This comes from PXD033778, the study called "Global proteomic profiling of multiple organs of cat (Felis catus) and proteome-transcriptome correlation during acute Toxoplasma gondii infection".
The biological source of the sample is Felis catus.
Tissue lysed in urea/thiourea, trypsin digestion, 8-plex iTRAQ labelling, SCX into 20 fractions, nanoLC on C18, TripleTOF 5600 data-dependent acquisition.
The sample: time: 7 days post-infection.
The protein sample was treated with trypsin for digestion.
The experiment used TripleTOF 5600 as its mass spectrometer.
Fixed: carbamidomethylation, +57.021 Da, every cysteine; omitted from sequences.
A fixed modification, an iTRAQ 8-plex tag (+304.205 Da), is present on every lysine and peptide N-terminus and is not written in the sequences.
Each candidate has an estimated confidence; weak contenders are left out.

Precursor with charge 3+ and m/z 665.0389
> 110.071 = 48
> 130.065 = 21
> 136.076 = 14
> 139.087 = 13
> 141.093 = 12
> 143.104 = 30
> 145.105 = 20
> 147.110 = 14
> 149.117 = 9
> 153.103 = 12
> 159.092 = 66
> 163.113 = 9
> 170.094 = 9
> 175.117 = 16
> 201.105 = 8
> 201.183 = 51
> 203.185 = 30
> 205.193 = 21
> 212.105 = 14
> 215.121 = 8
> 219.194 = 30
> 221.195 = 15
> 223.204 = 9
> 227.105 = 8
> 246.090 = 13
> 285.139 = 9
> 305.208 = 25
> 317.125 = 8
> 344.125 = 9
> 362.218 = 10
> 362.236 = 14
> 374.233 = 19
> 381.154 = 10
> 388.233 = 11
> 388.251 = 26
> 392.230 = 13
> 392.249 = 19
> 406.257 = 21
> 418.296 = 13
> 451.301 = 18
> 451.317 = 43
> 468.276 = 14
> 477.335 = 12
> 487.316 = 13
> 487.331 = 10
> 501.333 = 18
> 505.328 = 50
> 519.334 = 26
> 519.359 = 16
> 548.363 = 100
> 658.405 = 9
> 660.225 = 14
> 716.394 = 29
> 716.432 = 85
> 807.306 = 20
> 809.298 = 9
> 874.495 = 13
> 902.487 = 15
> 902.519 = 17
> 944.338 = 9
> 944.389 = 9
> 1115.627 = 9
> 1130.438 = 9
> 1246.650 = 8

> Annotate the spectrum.
451.317  y1 +K
548.363  y2 +P
374.233  y4^2 +AQ
392.249  b1 +S
505.328  b2 +L
716.432  b4 +PN
902.519  b5 +W
1115.627  b7 +VN
1246.650  b8 +M
487.316  b2-H2O
477.335  a2
317.125  internal NMA
159.092  immonium W

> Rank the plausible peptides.
SLPNWVNMAQPK
How sure: 0.99
Lower-ranked matches: none

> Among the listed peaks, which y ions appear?
y1, y2 and y4.

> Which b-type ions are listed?
b1, b2, b4, b5, b7 and b8.